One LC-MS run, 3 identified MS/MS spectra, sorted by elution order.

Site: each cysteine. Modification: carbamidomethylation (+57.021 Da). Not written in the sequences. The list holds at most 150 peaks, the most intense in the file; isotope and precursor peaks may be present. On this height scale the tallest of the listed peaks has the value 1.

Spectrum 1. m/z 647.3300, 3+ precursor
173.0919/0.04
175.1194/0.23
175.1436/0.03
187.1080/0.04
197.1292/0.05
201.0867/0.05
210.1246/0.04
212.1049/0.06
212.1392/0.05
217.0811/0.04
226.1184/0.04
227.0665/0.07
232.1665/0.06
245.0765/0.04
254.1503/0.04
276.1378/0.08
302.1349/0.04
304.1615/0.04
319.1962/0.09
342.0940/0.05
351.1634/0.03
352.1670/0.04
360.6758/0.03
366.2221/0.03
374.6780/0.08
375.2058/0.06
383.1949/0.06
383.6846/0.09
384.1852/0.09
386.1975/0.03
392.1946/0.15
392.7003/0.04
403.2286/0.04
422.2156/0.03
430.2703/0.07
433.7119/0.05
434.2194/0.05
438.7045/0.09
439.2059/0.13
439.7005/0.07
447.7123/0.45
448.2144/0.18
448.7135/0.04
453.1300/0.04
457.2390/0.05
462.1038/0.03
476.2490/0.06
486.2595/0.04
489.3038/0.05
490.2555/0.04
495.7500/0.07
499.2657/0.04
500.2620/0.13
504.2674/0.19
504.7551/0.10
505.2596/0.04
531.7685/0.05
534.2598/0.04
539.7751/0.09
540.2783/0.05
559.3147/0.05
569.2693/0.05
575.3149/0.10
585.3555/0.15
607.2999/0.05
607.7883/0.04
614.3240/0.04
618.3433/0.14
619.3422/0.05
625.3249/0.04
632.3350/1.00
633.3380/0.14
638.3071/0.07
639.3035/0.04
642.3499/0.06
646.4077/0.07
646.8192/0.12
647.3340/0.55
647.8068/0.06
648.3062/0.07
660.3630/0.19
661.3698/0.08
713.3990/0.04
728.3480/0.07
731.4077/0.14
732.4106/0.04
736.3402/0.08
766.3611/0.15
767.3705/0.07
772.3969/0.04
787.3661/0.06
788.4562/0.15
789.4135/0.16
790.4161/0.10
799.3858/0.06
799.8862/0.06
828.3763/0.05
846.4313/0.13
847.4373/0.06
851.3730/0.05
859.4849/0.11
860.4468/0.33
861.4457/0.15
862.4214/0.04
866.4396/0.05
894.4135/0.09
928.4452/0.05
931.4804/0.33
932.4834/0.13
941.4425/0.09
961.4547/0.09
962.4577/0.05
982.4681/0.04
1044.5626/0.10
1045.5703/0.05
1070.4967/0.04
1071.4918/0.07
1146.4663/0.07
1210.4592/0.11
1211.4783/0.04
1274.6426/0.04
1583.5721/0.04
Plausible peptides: {"QRHESQQLAAETEALAR with an M+2 precursor": "99%"}
Calculated mass: 1936.9715 Da
Share of listed intensity explained: 37%
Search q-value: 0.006
Ion assignments: 175.1194 is y1 | 276.1378 is b4(2+) | 302.1349 is int(AET) | 374.6780 is b6-H2O(2+) | 383.6846 is b6(2+) | 384.1852 is b6(2+)+i | 386.1975 is y7-H2O(2+) | 422.2156 is y8-NH3(2+) | 430.2703 is y4 | 438.7045 is b7-H2O(2+) | 439.2059 is b7-NH3(2+) | 447.7123 is b7(2+) | 448.2144 is b7(2+)+i | 448.7135 is b7(2+)+2i | 457.2390 is y9-H2O(2+) | 495.7500 is b8-NH3(2+) | 539.7751 is b9(2+) | 540.2783 is b9(2+)+i | 559.3147 is y5 | 638.3071 is b5 | 642.3499 is y6-H2O | 660.3630 is y6 | 661.3698 is y6+i | 766.3611 is b6 | 767.3705 is b6+i | 772.3969 is y7-NH3 | 789.4135 is y7 | 790.4161 is y7+i | 860.4468 is y8 | 861.4457 is y8+i | 894.4135 is b7 | 931.4804 is y9 | 932.4834 is y9+i | 1044.5626 is y10 | 1045.5703 is y10+i

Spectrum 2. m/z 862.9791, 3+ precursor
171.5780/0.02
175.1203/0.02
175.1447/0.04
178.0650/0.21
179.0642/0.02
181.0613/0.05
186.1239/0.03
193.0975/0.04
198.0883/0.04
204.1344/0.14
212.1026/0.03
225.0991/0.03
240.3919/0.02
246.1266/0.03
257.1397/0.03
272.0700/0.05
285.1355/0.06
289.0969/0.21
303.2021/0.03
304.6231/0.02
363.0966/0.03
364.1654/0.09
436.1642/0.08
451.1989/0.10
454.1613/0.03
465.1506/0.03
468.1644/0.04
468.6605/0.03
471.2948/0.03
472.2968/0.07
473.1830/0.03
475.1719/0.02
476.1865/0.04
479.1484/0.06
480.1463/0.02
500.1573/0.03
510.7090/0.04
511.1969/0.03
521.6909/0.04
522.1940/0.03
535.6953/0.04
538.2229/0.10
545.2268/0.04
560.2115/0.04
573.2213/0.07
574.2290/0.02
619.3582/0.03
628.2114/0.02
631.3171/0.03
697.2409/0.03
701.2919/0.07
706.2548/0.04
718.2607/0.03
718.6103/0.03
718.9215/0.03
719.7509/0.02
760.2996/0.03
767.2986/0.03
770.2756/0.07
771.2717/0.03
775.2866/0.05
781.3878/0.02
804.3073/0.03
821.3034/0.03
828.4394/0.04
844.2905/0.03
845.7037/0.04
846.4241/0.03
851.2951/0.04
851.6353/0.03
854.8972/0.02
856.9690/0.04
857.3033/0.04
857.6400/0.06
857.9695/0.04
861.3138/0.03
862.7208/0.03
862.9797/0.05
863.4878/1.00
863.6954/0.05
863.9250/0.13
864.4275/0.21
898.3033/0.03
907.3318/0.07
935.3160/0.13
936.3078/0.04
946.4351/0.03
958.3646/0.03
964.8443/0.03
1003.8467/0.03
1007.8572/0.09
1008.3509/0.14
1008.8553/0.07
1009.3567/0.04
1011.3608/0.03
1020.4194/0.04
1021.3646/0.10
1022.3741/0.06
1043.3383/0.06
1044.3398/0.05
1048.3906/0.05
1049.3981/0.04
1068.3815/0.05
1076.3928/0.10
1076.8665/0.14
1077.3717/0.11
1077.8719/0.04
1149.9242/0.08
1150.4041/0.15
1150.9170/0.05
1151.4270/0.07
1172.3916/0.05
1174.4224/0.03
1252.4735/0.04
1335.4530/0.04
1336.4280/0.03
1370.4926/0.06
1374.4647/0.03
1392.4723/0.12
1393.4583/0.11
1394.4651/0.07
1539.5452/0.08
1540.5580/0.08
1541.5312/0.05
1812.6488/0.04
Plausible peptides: {"CQFHSDCIFGYECCYSSCGK and a sodium ion in place of a proton (+21.982 Da), position not fixed by the fragments": "90%"}
Ion assignments: 186.1239 is y2-H2O | 204.1344 is y2 | 225.0991 is int(HS) | 257.1397 is int(FH-CO) | 272.0700 is b2-NH3 | 285.1355 is int(FH) | 289.0969 is b2 | 363.0966 is int(SDC) | 364.1654 is y3 | 436.1642 is b3 | 451.1989 is y4 | 468.1644 is b7(2+) | 500.1573 is int(HSDC) | 538.2229 is y5 | 545.2268 is a4 | 573.2213 is b4 | 574.2290 is b4+i | 701.2919 is y6 | 770.2756 is y12(2+) | 775.2866 is b6 | 844.2905 is y7-NH3 | 856.9690 is precursor-H2O(3+) | 857.3033 is precursor-H2O(3+)+i | 857.6400 is precursor-H2O(3+)+2i | 857.9695 is precursor-H2O(3+)+3i | 861.3138 is y7 | 862.9797 is precursor(3+) | 898.3033 is y14-NH3(2+) | 935.3160 is b7 | 1007.8572 is y16(2+) | 1008.3509 is y16(2+)+i | 1008.8553 is y16(2+)+2i | 1009.3567 is y16(2+)+3i | 1021.3646 is y8 | 1022.3741 is y8+i | 1048.3906 is b8 | 1049.3981 is b8+i | 1076.3928 is y17(2+) | 1149.9242 is y18(2+) | 1172.3916 is y9 | 1252.4735 is b10 | 1335.4530 is y10 | 1374.4647 is y11-H2O | 1392.4723 is y11 | 1539.5452 is y12 | 1540.5580 is y12+i | 1812.6488 is y14

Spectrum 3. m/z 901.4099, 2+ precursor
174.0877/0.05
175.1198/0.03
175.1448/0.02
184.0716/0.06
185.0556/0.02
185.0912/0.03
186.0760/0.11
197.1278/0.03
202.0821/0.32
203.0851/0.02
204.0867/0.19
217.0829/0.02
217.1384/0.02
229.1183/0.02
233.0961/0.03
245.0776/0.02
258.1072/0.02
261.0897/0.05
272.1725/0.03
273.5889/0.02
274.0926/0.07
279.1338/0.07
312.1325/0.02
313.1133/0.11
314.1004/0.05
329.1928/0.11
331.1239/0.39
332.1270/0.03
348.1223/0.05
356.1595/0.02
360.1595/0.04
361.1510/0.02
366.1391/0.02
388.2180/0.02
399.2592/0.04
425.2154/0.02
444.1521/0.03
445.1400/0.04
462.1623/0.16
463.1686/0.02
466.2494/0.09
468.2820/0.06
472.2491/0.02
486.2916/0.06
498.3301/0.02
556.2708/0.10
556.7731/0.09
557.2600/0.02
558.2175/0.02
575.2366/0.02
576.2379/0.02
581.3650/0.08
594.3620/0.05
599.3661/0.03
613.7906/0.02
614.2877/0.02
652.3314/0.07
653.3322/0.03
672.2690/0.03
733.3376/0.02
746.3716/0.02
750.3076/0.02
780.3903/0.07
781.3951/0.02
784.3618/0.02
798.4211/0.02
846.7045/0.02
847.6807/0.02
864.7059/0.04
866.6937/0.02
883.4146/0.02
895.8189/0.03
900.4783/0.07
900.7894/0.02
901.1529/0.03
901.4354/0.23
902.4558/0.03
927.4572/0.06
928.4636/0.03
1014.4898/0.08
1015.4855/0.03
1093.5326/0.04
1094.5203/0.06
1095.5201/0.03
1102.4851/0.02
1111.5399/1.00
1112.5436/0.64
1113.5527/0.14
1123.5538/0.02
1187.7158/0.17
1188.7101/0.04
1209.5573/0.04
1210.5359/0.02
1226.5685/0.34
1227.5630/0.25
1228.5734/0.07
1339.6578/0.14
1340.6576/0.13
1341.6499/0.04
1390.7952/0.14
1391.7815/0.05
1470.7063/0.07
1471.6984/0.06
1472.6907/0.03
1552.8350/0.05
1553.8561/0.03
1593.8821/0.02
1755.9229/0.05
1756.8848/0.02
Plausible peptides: {"NSEMIDPSFQWHGPR with an M+1 precursor": "99%"}
Calculated mass: 1799.8050 Da
Share of listed intensity explained: 70%
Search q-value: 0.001
Ion assignments: 174.0877 is a2 | 175.1198 is y1 | 184.0716 is b2-H2O | 185.0556 is b2-NH3 | 185.0912 is int(PS) | 202.0821 is b2 | 203.0851 is b2+i | 217.0829 is int(SE) | 229.1183 is int(ID) | 233.0961 is int(EM-CO) | 261.0897 is int(EM) | 272.1725 is y2 | 313.1133 is b3-H2O | 314.1004 is b3-NH3 | 329.1928 is y3 | 331.1239 is b3 | 332.1270 is b3+i | 348.1223 is int(SEM) | 360.1595 is int(MID) | 444.1521 is b4-H2O | 445.1400 is b4-NH3 | 462.1623 is b4 | 463.1686 is b4+i | 466.2494 is y4 | 556.2708 is y9(2+) | 556.7731 is y9(2+)+i | 558.2175 is b5-NH3 | 613.7906 is y10(2+) | 614.2877 is y10(2+)+i | 652.3314 is y5 | 653.3322 is y5+i | 672.2690 is b6-H2O | 780.3903 is y6 | 781.3951 is y6+i | 927.4572 is y7 | 928.4636 is y7+i | 1014.4898 is y8 | 1015.4855 is y8+i | 1093.5326 is y9-H2O | 1094.5203 is y9-NH3 | 1095.5201 is y9-NH3+i | 1111.5399 is y9 | 1112.5436 is y9+i | 1113.5527 is y9+2i | 1209.5573 is y10-NH3 | 1226.5685 is y10 | 1227.5630 is y10+i | 1228.5734 is y10+2i | 1339.6578 is y11 | 1340.6576 is y11+i | 1341.6499 is y11+2i | 1470.7063 is y12 | 1471.6984 is y12+i | 1472.6907 is y12+2i

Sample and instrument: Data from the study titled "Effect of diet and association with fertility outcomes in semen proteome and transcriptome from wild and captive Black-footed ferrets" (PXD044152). The sample is from Mustela nigripes. Semen from wild and captive black-footed ferrets kept on different diets (wild prairie dog diet, control horsemeat diet, vitamin E supplemented diet, carcass diet) was profiled by proteomics and transcriptomics to explore links between diet, captivity and fertility. For proteomics, semen from animals of the same diet group was pooled because protein amounts were small. Semen pellets lysed in RIPA buffer with protease/phosphatase inhibitors; S-Trap tryptic digestion; C18 nanoLC (60 min) on Orbitrap Exploris 480, data-dependent top-30 HCD acquisition; label-free quantification with MSFragger/IonQuant. The sample: material: semen (pooled by diet group); method: C18 nanoLC 60 min, Orbitrap Exploris 480, data-dependent acquisition. Digestion enzyme: trypsin.